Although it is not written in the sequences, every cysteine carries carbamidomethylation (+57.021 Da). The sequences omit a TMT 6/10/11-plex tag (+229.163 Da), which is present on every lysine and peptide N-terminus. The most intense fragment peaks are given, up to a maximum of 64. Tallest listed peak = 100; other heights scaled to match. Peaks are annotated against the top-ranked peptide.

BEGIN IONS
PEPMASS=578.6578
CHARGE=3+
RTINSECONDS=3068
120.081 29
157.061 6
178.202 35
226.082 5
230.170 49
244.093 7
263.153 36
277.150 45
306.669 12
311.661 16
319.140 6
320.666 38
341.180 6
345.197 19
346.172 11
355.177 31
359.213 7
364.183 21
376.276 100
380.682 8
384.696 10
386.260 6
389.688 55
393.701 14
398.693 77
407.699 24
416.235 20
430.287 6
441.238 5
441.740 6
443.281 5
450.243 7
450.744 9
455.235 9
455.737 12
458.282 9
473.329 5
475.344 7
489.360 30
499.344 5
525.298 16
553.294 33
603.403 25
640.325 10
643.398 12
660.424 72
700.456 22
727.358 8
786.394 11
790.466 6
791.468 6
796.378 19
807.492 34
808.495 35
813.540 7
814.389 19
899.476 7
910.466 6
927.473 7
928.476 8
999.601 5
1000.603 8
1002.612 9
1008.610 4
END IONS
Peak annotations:
y1 +K 376.276
y2 +I 489.360
y3 +N 603.403
y4 +G 660.424
y5 +F 807.492
b1 +E 359.213
b2 +G 416.235
b3 +H 553.294
b3++ 277.150
b4 +S 640.325
b4++ 320.666
b5 +S 727.358
b5++ 364.183
b6 +S 814.389
b6++ 407.699
b7 +L 927.473
y4-NH3 643.398
y5-NH3 790.466
b4-H2O++ 311.661
b5-H2O++ 355.177
b6-H2O 796.378
b6-H2O++ 398.693
b7-H2O++ 455.235
a3 525.298
a6 786.394
a7 899.476
int. FGN 319.140
Imm-F 120.081
whole tag 230.170
y5 isotope 808.495
b7 isotope 928.476
Match: EGHSSSLFGNIK
Confidence: 99%
Mods: only the fixed ones | Chemical formula: C71[13C]8H126N18[15N]2O23 | Calculated monoisotopic mass: 1732.9514 Da | Precursor error: +0.1 ppm | Share of listed intensity explained: 69% | Backbone bonds with an ion: 11 of 11 | Observed mass: 1732.952 Da | Order taken from the database: none

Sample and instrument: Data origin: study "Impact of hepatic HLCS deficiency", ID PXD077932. The material is from Mus musculus. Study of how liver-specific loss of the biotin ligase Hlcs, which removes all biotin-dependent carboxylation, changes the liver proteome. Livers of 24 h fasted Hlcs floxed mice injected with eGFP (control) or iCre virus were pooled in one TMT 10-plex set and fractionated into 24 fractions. Digestion was done with trypsin. The mass spectrometer used was Orbitrap Fusion Lumos, with HCD as the fragmentation method.